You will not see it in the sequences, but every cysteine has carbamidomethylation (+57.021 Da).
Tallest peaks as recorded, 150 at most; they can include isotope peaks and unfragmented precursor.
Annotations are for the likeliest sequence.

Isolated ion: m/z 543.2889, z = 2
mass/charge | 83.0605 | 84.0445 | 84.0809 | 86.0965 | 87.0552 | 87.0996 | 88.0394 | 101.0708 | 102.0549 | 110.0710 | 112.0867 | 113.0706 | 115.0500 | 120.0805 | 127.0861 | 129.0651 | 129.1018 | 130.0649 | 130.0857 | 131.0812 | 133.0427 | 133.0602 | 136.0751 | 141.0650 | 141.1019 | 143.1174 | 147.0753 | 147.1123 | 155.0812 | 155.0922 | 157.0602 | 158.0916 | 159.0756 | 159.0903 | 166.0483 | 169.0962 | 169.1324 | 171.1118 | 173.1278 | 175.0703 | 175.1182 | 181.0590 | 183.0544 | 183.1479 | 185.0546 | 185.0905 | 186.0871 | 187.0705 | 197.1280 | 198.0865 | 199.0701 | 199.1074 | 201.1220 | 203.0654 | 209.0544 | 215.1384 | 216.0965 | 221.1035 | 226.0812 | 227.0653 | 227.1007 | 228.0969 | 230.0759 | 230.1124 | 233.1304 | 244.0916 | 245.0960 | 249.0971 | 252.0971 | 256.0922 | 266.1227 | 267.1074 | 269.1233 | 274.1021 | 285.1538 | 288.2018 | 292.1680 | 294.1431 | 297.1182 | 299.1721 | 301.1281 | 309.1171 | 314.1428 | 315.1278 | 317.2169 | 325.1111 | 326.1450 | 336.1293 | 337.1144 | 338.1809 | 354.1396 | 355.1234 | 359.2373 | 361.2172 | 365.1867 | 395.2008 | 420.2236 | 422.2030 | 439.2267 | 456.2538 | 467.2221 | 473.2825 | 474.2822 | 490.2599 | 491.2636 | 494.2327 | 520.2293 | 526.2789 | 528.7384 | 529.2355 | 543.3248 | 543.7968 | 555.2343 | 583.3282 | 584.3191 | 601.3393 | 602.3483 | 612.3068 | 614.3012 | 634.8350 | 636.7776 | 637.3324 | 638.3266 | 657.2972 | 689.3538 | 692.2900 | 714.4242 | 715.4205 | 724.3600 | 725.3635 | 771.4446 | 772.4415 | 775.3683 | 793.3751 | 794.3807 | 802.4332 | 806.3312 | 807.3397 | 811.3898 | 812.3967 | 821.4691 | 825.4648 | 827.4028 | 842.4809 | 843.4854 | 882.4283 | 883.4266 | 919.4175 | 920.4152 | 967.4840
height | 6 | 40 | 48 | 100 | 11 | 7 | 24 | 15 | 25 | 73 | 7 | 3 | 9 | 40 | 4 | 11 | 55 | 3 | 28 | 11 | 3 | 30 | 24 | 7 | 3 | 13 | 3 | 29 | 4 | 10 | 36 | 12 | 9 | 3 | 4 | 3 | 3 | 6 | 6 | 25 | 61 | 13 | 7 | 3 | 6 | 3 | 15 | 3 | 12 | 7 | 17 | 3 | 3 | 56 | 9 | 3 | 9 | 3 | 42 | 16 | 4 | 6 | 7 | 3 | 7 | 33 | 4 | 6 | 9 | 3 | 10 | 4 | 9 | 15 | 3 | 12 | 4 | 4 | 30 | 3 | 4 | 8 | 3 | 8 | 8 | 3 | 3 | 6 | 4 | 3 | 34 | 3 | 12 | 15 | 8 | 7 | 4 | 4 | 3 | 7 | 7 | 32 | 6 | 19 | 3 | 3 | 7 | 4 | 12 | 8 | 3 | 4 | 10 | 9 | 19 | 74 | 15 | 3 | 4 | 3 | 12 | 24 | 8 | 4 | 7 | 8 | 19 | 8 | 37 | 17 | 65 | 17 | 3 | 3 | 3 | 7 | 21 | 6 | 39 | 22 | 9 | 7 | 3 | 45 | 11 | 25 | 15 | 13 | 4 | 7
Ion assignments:
175.1182 y1 +R
288.2018 y2 +L
359.2373 y3 +A
473.2825 y4 +N
601.3393 y5 +Q
714.4242 y6 +L
771.4446 y7 +G
842.4809 y8 +A
244.0916 b2 +EN
315.1278 b3 +A
158.0916 y1-NH3
456.2538 y4-NH3
226.0812 b2-H2O
227.0653 b2-NH3
297.1182 b3-H2O
354.1396 b4-H2O
355.1234 b4-NH3
467.2221 b5-H2O
102.0549 a1
216.0965 a2
299.1721 internal-GLQ
314.1428 internal-QNA
84.0445 immonium E-H2O
86.0965 immonium L/I
87.0552 immonium N
101.0708 immonium Q
112.0867 immonium R-NH3
87.0996 immonium L/I isotope
245.0960 b2 isotope
474.2822 y4 isotope
602.3483 y5 isotope
772.4415 y7 isotope
843.4854 y8 isotope
Likeliest peptide: ENAGLQNALR, almost certain, 99%
PTMs: none | Chemical formula: C44H76N16O16 | Mass error: +0.7 ppm | Explained intensity: 38% | Bond coverage: 8 of 9 | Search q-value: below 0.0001 | Organism: Mytilus edulis | Residues the ladder does not order: E1-N2

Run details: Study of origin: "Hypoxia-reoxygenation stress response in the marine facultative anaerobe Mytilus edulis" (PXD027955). The sample analysed here came from Mytilus edulis. Protease for the digest: trypsin. Acquisition instrument: Q Exactive.